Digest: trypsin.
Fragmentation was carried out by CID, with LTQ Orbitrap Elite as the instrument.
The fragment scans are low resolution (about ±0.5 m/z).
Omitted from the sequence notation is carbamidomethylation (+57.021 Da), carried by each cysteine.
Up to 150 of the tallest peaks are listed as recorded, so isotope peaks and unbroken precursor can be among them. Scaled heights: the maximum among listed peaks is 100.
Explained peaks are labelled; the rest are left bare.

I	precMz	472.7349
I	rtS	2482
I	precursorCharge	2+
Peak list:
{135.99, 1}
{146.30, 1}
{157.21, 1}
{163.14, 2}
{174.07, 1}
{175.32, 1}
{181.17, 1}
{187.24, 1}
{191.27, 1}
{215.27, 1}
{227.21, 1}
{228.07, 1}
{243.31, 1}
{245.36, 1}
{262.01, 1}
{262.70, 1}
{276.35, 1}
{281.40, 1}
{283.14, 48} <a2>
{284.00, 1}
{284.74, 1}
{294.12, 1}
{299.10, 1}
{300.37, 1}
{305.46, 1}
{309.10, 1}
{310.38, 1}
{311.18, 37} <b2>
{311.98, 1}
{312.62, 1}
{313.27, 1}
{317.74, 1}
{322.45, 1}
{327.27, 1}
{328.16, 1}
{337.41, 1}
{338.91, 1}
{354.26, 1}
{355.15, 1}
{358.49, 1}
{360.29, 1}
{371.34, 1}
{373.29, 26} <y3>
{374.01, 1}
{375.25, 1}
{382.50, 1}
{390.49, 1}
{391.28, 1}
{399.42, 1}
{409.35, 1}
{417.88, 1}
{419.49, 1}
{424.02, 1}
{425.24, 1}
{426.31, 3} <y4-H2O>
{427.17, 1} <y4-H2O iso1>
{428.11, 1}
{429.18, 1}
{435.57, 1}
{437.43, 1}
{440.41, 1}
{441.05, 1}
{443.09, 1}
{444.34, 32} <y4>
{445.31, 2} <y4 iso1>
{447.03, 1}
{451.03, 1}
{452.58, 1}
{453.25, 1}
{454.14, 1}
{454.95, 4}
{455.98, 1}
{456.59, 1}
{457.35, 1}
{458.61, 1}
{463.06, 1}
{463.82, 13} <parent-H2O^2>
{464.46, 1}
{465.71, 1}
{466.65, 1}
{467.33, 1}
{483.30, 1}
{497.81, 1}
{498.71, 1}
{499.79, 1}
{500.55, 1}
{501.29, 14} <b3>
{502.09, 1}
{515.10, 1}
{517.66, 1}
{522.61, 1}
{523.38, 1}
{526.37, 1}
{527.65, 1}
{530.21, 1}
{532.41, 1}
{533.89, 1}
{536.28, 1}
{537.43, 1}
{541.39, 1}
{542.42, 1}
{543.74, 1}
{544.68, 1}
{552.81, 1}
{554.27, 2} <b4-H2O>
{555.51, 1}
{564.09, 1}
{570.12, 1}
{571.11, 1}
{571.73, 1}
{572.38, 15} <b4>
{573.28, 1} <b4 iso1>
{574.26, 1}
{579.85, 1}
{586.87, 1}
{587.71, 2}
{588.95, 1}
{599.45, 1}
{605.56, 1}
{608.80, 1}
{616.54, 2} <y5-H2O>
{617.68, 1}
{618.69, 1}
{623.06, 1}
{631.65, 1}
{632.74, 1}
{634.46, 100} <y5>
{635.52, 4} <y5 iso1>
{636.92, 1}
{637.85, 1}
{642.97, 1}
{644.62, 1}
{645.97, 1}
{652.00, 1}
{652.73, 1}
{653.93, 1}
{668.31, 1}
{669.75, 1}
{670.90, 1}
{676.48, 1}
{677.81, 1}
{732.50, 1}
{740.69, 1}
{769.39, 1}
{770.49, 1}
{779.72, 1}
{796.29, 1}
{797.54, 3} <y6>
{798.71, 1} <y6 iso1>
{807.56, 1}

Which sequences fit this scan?
FYW(+3.99)APTR (confidence 90%)

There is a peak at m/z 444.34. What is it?
Peak m/z 444.34 -> y4: the last 4 residues (APTR), charge 1+.

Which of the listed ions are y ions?
y3, y4, y5 and y6.